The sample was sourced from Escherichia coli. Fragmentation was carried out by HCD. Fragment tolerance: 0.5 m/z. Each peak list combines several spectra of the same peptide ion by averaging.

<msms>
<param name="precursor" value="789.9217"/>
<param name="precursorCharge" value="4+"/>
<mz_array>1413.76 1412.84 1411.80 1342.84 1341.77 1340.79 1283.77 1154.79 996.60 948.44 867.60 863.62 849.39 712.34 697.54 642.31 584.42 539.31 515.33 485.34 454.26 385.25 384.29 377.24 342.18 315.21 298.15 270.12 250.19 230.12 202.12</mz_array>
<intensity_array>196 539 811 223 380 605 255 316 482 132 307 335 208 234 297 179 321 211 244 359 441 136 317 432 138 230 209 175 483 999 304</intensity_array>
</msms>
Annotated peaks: 867.60: y8+ | 996.60: y9+ +E | 1154.79: y11+ +SA | 1283.77: y12+ +E | 642.31: y12++ | 1340.79: y13+ +G | 1411.80: y14+ +A | 863.62: y17++ +SNI | 230.12: b2+ +TQ | 377.24: b3+ +F | 202.12: a2+ | 1341.77: y13+ isotope | 1412.84: y14+ isotope
Best hit: TQFMGPEGVANVSLSNIAGESAEGL(+6)L(+6)VTKPK, probability 90%
Mods: a heavy SILAC label on L25 and a heavy SILAC label on L26
Elemental formula: C125[13C]12H226N36O46S
Share of listed intensity explained: 57%
Backbone bonds with an ion: 9 of 30
Source protein: Leu/Ile/Val-binding protein (livJ, P0AD96)
Order taken from the database: T1-Q2, M4-L14, S15-I17, S21-A22, G24-K31